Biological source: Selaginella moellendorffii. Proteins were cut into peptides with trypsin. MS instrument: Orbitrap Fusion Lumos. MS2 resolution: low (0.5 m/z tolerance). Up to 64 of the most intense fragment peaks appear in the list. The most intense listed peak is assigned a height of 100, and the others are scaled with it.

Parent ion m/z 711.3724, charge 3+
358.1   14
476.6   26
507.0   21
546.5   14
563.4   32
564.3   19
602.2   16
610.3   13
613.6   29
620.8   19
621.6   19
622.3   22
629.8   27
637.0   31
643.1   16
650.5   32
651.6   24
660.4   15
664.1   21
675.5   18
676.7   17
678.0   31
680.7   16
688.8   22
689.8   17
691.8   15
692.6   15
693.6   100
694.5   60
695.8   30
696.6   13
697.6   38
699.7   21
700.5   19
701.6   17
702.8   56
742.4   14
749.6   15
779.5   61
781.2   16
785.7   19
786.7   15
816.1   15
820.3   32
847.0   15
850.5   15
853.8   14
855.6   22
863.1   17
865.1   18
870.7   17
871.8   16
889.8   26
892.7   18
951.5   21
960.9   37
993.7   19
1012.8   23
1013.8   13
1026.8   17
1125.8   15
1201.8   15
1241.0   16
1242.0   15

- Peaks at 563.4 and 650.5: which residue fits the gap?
  Observed difference: 87.1. Matching residue: serine (S). Residue mass: 87.0.

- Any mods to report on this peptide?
  Negative.

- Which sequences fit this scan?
  LVSSLLEQAALDLESSAEEK, 99%

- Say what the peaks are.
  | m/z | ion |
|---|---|
| 507.0 | b10(2+) |
| 563.4 | y5 |
| 613.6 | b6 |
| 650.5 | y6 |
| 742.4 | b14(2+) |
| 779.5 | y7 |
| 785.7 | b15(2+) |
| 820.3 | b16-H2O(2+) |
| 855.6 | b17-H2O(2+) |
| 870.7 | b8 |
| 892.7 | y8 |
| 960.9 | y18(2+) |
| 993.7 | b19(2+) |
| 1012.8 | b10 |
| 1013.8 | b10 13C |
| 1125.8 | b11 |